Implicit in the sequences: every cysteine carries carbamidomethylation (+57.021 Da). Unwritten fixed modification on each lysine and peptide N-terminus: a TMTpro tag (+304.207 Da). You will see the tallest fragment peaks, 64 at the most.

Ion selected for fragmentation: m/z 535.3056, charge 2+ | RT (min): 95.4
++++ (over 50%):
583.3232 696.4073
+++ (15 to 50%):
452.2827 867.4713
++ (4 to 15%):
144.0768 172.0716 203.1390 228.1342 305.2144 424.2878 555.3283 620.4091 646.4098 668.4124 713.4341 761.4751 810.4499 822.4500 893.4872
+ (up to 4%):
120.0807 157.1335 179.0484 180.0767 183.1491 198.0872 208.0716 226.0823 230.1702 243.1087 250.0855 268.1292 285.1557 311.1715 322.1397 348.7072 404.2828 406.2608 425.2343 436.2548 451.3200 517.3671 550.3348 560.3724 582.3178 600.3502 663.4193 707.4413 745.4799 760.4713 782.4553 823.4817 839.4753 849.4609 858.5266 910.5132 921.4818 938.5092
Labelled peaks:
203.1390  y2
452.2827  b1
583.3232  b2
696.4073  b3
810.4499  b4
867.4713  b5
938.5092  b6
849.4609  b5-H2O
921.4818  b6-NH3
424.2878  a1
555.3283  a2
668.4124  a3
782.4553  a4
839.4753  a5
910.5132  a6
144.0768  int(NG-CO)
172.0716  int(NG)
228.1342  int(LN)
243.1087  int(NGA)
285.1557  int(LNG)
120.0807  F immonium
305.2144  intact tag
ID: FMLNGAL (0.98)
Modified residues: only the fixed ones
Precursor error: +0.4 ppm
Matched intensity: 77%
Bonds covered: 6 of 6
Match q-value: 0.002
Termini: one end was not made by the enzyme
Residues whose order the peaks leave open: none

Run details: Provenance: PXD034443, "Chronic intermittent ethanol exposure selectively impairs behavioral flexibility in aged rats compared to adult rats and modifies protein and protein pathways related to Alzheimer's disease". Sample species: Rattus norvegicus. Digestion protease: trypsin. Acquisition instrument: Q Exactive HF.